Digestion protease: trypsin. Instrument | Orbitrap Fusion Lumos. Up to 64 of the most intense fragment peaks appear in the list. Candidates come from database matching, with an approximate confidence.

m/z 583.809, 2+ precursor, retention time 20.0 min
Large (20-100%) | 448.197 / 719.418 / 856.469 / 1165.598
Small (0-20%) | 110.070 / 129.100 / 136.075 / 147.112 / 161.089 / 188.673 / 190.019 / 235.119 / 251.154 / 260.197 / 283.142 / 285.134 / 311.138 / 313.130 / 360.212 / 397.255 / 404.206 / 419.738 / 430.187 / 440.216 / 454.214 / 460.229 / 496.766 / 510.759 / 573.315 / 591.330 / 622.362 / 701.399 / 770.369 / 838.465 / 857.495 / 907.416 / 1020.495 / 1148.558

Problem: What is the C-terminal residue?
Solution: K (lysine).

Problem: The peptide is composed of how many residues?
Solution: The peptide has 9 residues.

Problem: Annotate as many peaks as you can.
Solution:
110.070 → imm. H
129.100 → y1-H2O
136.075 → imm. Y
147.112 → y1
235.119 → internal HP
260.197 → y2
283.142 → a2
285.134 → internal FH
311.138 → b2
360.212 → y6 2+
397.255 → y3
430.187 → b3-H2O
448.197 → b3
454.214 → b7 2+
460.229 → internal HPPQ
510.759 → b8 2+
573.315 → internal PPQHL
622.362 → y5
719.418 → y6
770.369 → b6
856.469 → y7
907.416 → b7
1020.495 → b8

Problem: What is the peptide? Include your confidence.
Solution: YFHPPQHLK
Confidence: very high, 99%
Competing matches: none found

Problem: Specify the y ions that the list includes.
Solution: y1, y2, y3, y5, y6 and y7.

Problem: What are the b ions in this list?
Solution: b2, b3, b6, b7 and b8.